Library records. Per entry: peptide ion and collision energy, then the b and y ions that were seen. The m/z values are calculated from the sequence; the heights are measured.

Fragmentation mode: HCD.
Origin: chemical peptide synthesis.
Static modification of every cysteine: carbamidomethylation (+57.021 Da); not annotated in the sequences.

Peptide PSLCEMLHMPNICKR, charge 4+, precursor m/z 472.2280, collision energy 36
175.119	30	y1
185.092	10	b2
298.176	3	b3
303.214	11	y2
352.513	3	y8+++
394.216	10	y6++
458.207	6	b4
459.736	3	y7++
463.245	41	y3
484.720	14	b8++
528.266	11	y8++
576.329	13	y4
584.808	3	y9++
587.249	11	b5
650.328	3	y10++
690.372	11	y5
718.290	7	b6
787.424	100	y6
794.864	11	y12++
831.374	5	b7
918.465	34	y7
1055.524	18	y8
1099.473	2	b9

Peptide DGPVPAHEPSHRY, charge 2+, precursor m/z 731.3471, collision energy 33
173.056	1	b2
270.108	46	b3
338.182	3	y2
369.177	7	b4
463.217	21	y7++
466.230	5	b5
475.241	2	y3
498.736	7	y8++
537.267	2	b6
547.262	100	y9++
562.273	2	y4
596.797	1	y10++
640.810	2	b12++
645.323	3	y11++
659.326	67	y5
673.834	29	y12++
674.326	25	b7
788.369	20	y6
803.368	8	b8
925.427	14	y7
996.465	9	y8
1093.517	82	y9
1192.586	3	y10

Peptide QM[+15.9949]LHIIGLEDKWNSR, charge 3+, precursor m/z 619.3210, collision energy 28
175.119	13	y1
262.151	4	y2
276.101	9	b2
345.688	14	y5++
403.201	32	y6++
405.221	50	b7++
552.775	23	y9++
562.273	51	y4
609.317	34	y10++
665.859	16	y11++
690.368	6	y5
734.389	26	y12++
790.931	26	y13++
805.395	100	y6
864.448	4	y14++
922.518	4	b8
934.438	11	y7
1104.543	12	y9
1217.627	4	y10

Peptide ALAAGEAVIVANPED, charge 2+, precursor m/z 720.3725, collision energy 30
134.045	5	y1
185.128	12	b2
256.166	12	b3
327.203	6	b4
360.140	100	y3
384.224	2	b5
474.183	10	y4
513.267	11	b6
584.304	14	b7
644.289	5	y6
683.372	26	b8
757.373	3	y7
796.456	14	b9
895.525	6	b10
966.562	3	b11